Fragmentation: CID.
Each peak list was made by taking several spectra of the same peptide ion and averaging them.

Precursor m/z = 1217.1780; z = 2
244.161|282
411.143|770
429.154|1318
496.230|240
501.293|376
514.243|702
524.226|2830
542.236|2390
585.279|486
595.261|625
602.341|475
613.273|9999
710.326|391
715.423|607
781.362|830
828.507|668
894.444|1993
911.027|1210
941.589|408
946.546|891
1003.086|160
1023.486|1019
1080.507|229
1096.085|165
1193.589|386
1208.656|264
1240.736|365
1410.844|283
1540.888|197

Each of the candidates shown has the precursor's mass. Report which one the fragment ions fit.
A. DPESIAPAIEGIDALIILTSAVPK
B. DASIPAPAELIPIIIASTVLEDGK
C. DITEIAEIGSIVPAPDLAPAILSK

A; DPESIAPAIEGIDALIILTSAVPK. Looking at matched b and y ions, we get 20 for A, 0 for B and 0 for C.

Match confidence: secure
Peak assignments: 244.16 = y2, 411.14 = b4-H2O, 429.15 = b4, 501.29 = y5, 514.24 = a5, 524.23 = b5-H2O, 542.24 = b5, 585.28 = a6, 595.26 = b6-H2O, 602.34 = y6, 613.27 = b6, 710.33 = b7, 715.42 = y7, 781.36 = b8, 828.51 = y8, 894.44 = b9, 911.03 = y18 2+, 941.59 = y9, 946.55 = y19 2+, 1003.09 = y20 2+, 1023.49 = b10, 1080.51 = b11, 1193.59 = b12, 1208.66 = prec-NH3 2+, 1240.74 = y12, 1410.84 = y14